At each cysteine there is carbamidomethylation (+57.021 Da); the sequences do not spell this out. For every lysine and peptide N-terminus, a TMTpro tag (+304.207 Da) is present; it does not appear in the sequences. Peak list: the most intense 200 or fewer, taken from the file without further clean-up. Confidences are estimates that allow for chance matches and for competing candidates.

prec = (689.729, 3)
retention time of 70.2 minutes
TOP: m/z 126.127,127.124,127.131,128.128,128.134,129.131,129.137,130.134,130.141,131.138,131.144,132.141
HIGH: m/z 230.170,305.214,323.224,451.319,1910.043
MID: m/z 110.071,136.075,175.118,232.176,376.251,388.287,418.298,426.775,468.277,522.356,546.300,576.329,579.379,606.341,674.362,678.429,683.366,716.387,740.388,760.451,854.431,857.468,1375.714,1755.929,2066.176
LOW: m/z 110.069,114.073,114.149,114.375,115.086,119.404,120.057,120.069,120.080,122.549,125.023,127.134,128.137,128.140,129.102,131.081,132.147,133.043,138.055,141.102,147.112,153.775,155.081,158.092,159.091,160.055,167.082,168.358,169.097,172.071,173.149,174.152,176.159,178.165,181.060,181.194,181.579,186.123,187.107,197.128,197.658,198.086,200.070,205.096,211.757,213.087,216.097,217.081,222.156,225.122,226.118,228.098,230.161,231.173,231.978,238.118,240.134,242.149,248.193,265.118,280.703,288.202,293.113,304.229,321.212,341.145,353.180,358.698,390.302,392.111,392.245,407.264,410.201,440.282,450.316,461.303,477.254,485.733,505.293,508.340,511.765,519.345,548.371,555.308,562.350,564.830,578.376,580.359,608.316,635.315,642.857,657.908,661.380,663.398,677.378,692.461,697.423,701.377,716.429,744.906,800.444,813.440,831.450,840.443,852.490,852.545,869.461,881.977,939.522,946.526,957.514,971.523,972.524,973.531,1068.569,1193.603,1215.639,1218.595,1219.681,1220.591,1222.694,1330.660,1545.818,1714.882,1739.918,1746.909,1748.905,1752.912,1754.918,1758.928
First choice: KDFESCLGAK (prob. 99%)
Modifications: only the fixed ones; Protein: Cytoplasmic aconitate hydratase (Aco1, P28271); Protein positions: 387-396; Observed mass: 2066.165 Da; Order taken from the database: none
Peaks accounted for: 120.080 is imm(F); 126.127 is tag reporter; 127.124 is tag reporter; 127.131 is tag reporter; 127.134 is tag reporter; 128.128 is tag reporter; 128.134 is tag reporter; 128.137 is tag reporter; 128.140 is tag reporter; 129.131 is tag reporter; 129.137 is tag reporter; 130.134 is tag reporter; 130.141 is tag reporter; 131.138 is tag reporter; 131.144 is tag reporter; 132.141 is tag reporter; 132.147 is tag reporter; 133.043 is imm(C(cam)); 305.214 is tag ion; 426.775 is b2²⁺; 451.319 is y1; 522.356 is y2; 562.350 is y3-NH3; 564.830 is b4²⁺; 579.379 is y3; 608.316 is y8²⁺; 692.461 is y4; 744.906 is b7²⁺; 852.490 is y5; 852.545 is b2; 939.522 is y6; 1068.569 is y7; 1215.639 is y8; 1330.660 is y9; 1375.714 is b6; 1545.818 is b8

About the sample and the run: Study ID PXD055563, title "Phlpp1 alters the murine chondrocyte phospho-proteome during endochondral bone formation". Species of origin: Mus musculus. The sample: material: chondrocytes; extract: total protein (unenriched); fraction: 11. Proteins were cut into peptides with trypsin. Instrument used: Orbitrap Fusion Lumos.